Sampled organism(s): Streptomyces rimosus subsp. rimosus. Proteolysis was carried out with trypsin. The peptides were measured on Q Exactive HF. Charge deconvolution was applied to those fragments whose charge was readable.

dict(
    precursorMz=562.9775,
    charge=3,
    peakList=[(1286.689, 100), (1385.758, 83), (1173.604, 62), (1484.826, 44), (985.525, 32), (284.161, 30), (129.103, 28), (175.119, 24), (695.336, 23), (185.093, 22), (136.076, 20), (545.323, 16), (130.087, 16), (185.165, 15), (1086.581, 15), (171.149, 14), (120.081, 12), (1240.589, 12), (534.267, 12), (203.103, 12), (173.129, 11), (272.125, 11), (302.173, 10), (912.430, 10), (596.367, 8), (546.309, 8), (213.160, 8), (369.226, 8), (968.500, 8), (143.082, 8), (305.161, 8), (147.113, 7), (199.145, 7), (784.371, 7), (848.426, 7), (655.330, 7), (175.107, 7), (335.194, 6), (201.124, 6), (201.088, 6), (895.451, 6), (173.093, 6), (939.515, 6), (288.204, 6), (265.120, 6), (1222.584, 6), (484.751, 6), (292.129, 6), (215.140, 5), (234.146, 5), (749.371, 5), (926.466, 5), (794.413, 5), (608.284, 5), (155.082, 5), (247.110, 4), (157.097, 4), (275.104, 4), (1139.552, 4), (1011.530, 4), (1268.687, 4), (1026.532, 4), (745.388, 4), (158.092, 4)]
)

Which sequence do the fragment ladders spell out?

Precursor m/z 562.9775 at 3+ works out to 1685.911 Da neutral mass.

For the y series, read from the C-terminus and start from water plus a proton (19.018):
y1 175.119: +156.101 = R
y3 369.226: +194.107 = a mass that would fit P + P
y5 596.367: +227.141 = a gap, perhaps A + R, or L/I + N, or Q + V
y? 985.525: +389.158 = a gap, left open
y? 1086.581: +101.056 = T
y? 1173.604: +87.023 = S
y? 1286.689: +113.085 = L/I
y? 1385.758: +99.069 = V
y? 1484.826: +99.068 = V
From the end of the y ladder to the whole peptide (MH+): 202.09 = a gap, perhaps A + M, or T + T

Stepping through the b ions from the N-terminus, beginning from a proton (1.007):
b2 203.103: +202.096 = a gap, perhaps A + M, or T + T
b3 302.173: +99.070 = V

Sequence with mass gaps: (202.096 Da)VVLST(389.158 Da)(227.141 Da)(194.107 Da)R. Any L could be I.

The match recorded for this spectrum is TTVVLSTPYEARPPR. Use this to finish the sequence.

TT weighs 202.095, for the gap of 202.096.
PYE weighs 389.159, for the gap of 389.158.
AR weighs 227.138, for the gap of 227.141.
PP weighs 194.106, for the gap of 194.107.
The peptide's calculated mass is 1685.910 Da.

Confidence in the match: 0.99
Peak labels: 136.076 = immonium Y, 158.092 = y1-NH3, 171.149 = VV-CO internal, 173.093 = EA-CO internal, 173.129 = TV-CO internal, 175.107 = a2, 175.119 = y1, 185.093 = b2-H2O, 185.165 = VL-CO internal, 199.145 = VV internal, 201.088 = EA internal, 201.124 = TV internal, 203.103 = b2, 213.160 = VL internal, 284.161 = b3-H2O, 302.173 = b3, 369.226 = y3, 484.751 = y8-NH3²⁺, 596.367 = y5, 968.500 = y8-NH3, 985.525 = y8, 1086.581 = y9, 1173.604 = y10, 1268.687 = y11-H2O, 1286.689 = y11, 1385.758 = y12, 1484.826 = y13